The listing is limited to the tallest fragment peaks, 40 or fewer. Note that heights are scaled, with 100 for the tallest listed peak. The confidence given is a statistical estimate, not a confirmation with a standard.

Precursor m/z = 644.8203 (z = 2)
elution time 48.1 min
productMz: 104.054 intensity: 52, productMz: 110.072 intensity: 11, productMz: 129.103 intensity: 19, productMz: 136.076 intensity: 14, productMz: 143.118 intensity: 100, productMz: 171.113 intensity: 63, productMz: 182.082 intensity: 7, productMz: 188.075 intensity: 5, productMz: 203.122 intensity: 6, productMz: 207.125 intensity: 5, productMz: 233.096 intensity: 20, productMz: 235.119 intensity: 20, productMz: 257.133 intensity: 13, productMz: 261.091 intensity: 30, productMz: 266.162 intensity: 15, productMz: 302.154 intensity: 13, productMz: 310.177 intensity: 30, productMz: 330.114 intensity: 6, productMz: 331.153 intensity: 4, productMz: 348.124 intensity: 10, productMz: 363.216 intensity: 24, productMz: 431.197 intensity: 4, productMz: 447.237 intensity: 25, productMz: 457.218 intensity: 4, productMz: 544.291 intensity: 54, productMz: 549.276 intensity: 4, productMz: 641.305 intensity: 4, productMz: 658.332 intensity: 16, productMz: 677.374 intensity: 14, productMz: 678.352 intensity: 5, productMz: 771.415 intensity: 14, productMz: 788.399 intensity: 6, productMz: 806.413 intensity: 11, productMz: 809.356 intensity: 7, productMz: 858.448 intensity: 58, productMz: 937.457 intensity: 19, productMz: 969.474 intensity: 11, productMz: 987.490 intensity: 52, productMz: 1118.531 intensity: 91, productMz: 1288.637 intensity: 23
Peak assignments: y1+ +Y at 182.082, y2+ +K at 310.177, y3+ +H at 447.237, y4+ +P at 544.291, y5+ +N at 658.332, y6+ +I at 771.415, y7+ +S at 858.448, y8+ +E at 987.490, y9+ +M at 1118.531, b2+ +AV at 171.113, b3+ +M at 302.154, b4+ +E at 431.197, y5-NH3+ at 641.305, y8-H2O+ at 969.474, a2+ at 143.118, precursor+ at 1288.637, PH-CO internal at 207.125, ME-CO internal at 233.096, PH internal at 235.119, ME internal at 261.091, HK internal at 266.162, MES-H2O internal at 330.114, MES internal at 348.124, PHK internal at 363.216, immonium M at 104.054, immonium H at 110.072, immonium Y at 136.076
Peptide: AVMESINPHKY (high, 90%)
Modifications: none
Chemical formula: C57H89N15O17S
Theoretical neutral mass: 1287.6282 Da
Precursor mass error: -1.6 ppm
Explained intensity: 87%
Bonds covered: 9 of 10
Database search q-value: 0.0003
Protein: Elongator complex protein 1 (ELP1, O95163)
Protein's organism: Homo sapiens
Neutral mass: 1287.626 Da
Residues the ladder does not order: A1-V2

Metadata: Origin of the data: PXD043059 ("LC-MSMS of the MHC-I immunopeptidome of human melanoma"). Material from Homo sapiens was analysed. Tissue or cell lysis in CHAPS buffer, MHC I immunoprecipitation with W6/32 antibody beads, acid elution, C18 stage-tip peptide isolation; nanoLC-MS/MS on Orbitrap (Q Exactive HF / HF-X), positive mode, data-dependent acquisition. Experimental condition: extract: MHC class I immunoprecipitated peptides. No protease step here; the peptides were measured undigested.